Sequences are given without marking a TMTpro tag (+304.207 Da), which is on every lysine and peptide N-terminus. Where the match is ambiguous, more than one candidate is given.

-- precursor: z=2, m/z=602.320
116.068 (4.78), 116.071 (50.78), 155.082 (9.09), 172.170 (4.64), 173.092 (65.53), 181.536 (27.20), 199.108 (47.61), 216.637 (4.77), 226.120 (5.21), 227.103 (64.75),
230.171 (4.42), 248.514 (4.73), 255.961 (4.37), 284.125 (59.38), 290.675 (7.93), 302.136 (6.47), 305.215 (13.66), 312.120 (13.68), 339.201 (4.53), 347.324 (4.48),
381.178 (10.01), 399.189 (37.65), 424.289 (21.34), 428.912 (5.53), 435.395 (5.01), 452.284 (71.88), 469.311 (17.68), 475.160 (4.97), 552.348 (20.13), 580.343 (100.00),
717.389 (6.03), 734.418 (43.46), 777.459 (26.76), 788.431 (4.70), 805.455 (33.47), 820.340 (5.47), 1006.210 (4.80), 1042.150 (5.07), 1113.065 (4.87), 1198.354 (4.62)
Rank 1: FQPGAPEGP
How sure: 99%
Molecular formula: C49[13C]7H83N11[15N]2O16 | Theoretical neutral mass: 1202.6256 Da | Explained intensity: 83% | Bonds covered: 7 of 8 | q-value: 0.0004 | Source protein: Mitogen-activated protein kinase 3 (Mapk3, Q63844) | Protein's organism: Mus musculus | Precursor neutral mass: 1202.625 Da
Peak labels:
116.068 (4.78) = none, 116.071 (50.78) = y1+, 155.082 (9.09) = y2-H2O+, 172.170 (4.64) = none, 173.092 (65.53) = y2+, 181.536 (27.20) = none, 199.108 (47.61) = PE-CO internal, 216.637 (4.77) = none, 226.120 (5.21) = QP internal, 227.103 (64.75) = PE internal,
230.171 (4.42) = none, 248.514 (4.73) = none, 255.961 (4.37) = none, 284.125 (59.38) = y3-H2O+, 290.675 (7.93) = none, 302.136 (6.47) = y3+, 305.215 (13.66) = whole tag, 312.120 (13.68) = none, 339.201 (4.53) = none, 347.324 (4.48) = none,
381.178 (10.01) = y4-H2O+, 399.189 (37.65) = y4+, 424.289 (21.34) = a1+, 428.912 (5.53) = none, 435.395 (5.01) = none, 452.284 (71.88) = b1+, 469.311 (17.68) = none, 475.160 (4.97) = none, 552.348 (20.13) = a2+, 580.343 (100.00) = b2+,
717.389 (6.03) = b4-NH3+, 734.418 (43.46) = b4+, 777.459 (26.76) = a5+, 788.431 (4.70) = b5-NH3+, 805.455 (33.47) = b5+, 820.340 (5.47) = none, 1006.210 (4.80) = none, 1042.150 (5.07) = none, 1113.065 (4.87) = none, 1198.354 (4.62) = none

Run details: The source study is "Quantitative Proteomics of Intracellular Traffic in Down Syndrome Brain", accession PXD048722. The sample was sourced from Mus musculus. Sample details: strain: Ts65Dn x B6C3F1 offspring; material: cerebral cortex synaptic fraction; extract: Triton-insoluble synaptic fraction. Enzyme used for proteolysis: trypsin. MS instrument: Orbitrap Fusion.